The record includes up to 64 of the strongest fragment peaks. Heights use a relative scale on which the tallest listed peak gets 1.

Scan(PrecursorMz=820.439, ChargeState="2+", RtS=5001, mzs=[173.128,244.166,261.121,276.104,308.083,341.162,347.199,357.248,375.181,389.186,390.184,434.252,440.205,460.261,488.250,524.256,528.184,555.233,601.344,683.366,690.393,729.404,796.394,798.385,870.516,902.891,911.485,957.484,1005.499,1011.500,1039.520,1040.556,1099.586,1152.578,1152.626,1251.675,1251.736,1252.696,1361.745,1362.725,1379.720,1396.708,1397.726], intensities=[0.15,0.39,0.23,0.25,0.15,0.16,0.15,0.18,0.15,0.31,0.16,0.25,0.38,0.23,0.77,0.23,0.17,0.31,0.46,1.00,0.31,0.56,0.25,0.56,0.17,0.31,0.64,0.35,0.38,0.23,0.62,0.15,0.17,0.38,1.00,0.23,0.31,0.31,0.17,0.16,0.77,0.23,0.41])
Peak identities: [(244.17, "y2 +PK"), (683.37, "y6"), (798.39, "y7 +D"), (911.49, "y8 +I"), (1152.63, "y10 +LQ"), (1251.68, "y11 +V"), (690.39, "y12(2+) +Q"), (389.19, "b3 +IM(+15.99)Q"), (488.25, "b4 +V"), (601.34, "b5 +L"), (729.40, "b6 +Q"), (1396.71, "b12"), (1361.75, "y12-18"), (1362.73, "y12-17"), (460.26, "a4"), (276.10, "internal M(+15.99)Q")]
Suggested sequence: IM(+15.99)QVLQIDPNEVPK, 0.99
Mods: oxidation on M2
Elemental formula: C72H122N18O23S
Explained intensity: 49%
Cleavages seen: 8 of 13
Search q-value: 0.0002
Organism: Fasciola hepatica
Residues whose order the peaks leave open: I1-M2, P9-V12, P13-K14

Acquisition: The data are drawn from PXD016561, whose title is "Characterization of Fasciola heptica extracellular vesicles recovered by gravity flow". Species sampled: Fasciola hepatica. The study characterises the protein cargo of extracellular vesicles released in vitro by adult Fasciola hepatica and isolated by a gravity flow dialysis method, comparing it with vesicles from differential centrifugation, and tests their immunomodulatory effects on murine dendritic cells. The deposited data are a shotgun proteomics identification of the gravity-flow vesicles. Recorded for this sample: material: extracellular vesicles from excretory-secretory products; time: adult stage, 5 h culture; extract: gravity flow dialysis isolation. Cleaved with trypsin.